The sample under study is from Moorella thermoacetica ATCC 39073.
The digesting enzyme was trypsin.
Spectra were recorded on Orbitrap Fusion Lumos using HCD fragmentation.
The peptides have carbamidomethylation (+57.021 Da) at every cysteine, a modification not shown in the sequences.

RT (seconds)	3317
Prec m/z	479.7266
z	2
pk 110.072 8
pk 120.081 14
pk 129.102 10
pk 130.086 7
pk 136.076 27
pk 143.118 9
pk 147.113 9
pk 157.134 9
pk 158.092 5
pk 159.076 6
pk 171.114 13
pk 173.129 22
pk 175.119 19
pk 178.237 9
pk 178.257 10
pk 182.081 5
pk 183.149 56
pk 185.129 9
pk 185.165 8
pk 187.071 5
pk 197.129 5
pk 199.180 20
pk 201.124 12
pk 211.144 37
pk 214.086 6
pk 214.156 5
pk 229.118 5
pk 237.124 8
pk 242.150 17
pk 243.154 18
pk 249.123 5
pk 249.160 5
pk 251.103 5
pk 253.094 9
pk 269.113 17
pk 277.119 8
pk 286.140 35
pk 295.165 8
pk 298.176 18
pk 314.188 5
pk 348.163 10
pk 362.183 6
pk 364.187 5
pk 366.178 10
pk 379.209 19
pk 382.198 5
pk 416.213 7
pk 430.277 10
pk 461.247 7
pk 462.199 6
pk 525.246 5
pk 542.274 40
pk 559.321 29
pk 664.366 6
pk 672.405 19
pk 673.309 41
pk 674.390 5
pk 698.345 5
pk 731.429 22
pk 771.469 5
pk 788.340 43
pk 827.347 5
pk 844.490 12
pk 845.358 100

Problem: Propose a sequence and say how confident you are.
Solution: LGDMYGFR, 99%

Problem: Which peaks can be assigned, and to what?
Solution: 845.36 -> y7, 788.34 -> y6, 673.31 -> y5, 542.27 -> y4, 286.14 -> b3, 136.08 -> immonium Y, 379.21 -> y3, 175.12 -> y1, 120.08 -> immonium F, 171.11 -> b2, 143.12 -> a2, 362.18 -> y3-NH3, 525.25 -> y4-NH3, 158.09 -> y1-NH3, 827.35 -> y7-H2O

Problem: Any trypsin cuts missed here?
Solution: Zero missed sites.

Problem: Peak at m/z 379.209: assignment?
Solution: You are looking at y3 at m/z 379.209, which corresponds to the last 3 residues (GFR), charge 1+.

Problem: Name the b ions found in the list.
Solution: b2 and b3.